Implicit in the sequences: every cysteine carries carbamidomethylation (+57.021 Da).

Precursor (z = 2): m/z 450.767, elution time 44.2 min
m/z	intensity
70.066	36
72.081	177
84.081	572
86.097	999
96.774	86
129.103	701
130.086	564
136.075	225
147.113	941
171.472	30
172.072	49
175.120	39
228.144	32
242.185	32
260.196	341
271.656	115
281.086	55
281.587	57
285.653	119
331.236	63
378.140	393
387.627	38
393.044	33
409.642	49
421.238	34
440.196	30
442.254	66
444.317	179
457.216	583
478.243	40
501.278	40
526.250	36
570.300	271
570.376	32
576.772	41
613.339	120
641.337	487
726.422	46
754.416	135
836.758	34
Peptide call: RANDIALK, probability 99%
Modified residues: none; Molecular formula: C38H69N13O12; Theoretical neutral mass: 899.5189 Da; Explained intensity: 79%; Taxon: Escherichia coli; Residues whose order the peaks leave open: R1-A2, N3-D4
Explained peaks:
ion	m/z
Imm-K-NH3	84.081
Imm-L/I	86.097
y(1)-H2O	129.103
y(1)-NH3	130.086
y(1)	147.113
b(2)	228.144
y(2)-H2O	242.185
y(2)	260.196
b(5)++	285.653
y(3)	331.236
prec-NH3++	442.254
y(4)	444.317
b(4)	457.216
b(5)	570.300
a(6)	613.339
b(6)	641.337
y(7)-H2O	726.422
b(7)	754.416

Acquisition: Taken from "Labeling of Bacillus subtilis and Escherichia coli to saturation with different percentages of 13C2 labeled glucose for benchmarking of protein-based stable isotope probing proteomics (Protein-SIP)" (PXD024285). The study's record names Escherichia coli and Bacillus subtilis subsp. subtilis 6051-HGW. The sample: strain: K12; material: cells; medium: M9 minimal medium with glucose; treatment: glucose-2-13C labeling; dose: 0% 13C2 glucose (natural abundance). Proteins were proteolysed with trypsin. MS/MS on Q Exactive Plus, fragmentation by HCD.